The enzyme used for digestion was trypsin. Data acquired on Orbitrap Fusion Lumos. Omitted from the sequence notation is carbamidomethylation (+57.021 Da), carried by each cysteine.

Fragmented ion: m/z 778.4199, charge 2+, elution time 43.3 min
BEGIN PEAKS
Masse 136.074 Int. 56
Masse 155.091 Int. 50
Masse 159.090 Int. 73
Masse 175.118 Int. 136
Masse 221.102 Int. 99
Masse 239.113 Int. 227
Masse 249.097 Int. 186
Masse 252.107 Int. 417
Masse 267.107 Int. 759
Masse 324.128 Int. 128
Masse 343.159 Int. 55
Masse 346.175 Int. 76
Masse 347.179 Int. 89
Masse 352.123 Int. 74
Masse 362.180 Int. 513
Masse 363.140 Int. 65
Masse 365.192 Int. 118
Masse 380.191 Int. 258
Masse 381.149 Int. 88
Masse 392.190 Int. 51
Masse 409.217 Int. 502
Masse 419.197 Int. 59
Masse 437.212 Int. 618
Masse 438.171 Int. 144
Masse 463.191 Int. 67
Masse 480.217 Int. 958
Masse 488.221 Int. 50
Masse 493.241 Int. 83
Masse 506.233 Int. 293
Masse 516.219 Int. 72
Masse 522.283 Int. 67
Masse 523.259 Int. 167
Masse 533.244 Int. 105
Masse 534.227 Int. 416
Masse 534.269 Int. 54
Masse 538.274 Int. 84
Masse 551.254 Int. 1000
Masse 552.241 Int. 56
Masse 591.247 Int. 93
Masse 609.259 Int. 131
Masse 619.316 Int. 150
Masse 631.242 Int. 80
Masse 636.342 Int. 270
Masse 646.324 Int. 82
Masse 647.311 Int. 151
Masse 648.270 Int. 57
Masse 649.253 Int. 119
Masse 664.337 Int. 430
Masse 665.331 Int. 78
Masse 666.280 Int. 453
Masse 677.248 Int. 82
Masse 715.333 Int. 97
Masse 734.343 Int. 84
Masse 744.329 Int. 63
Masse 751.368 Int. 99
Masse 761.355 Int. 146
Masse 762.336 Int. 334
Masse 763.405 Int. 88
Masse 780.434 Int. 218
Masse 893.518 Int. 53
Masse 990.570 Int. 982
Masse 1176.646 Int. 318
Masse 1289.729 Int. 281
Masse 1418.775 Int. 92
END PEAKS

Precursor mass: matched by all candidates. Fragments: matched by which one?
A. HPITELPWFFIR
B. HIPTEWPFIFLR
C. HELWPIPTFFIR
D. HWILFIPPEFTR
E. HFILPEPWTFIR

Selected: C, HELWPIPTFFIR. Matched b and y ions stand at 2 for A, 2 for B, 9 for C, 2 for D and 2 for E.

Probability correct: 99%
Annotation:
| m/z | ion |
|---|---|
| 159.09 | Imm-W |
| 175.12 | y1+ |
| 239.11 | a2+ |
| 249.10 | b2-H2O+ |
| 267.11 | b2+ |
| 346.18 | int PTF |
| 362.18 | b3-H2O+ |
| 380.19 | b3+ |
| 493.24 | int PTFF |
| 763.41 | y6-NH3+ |
| 780.43 | y6+ |
| 893.52 | y7+ |
| 990.57 | y8+ |
| 1176.65 | y9+ |
| 1289.73 | y10+ |
| 1418.78 | y11+ |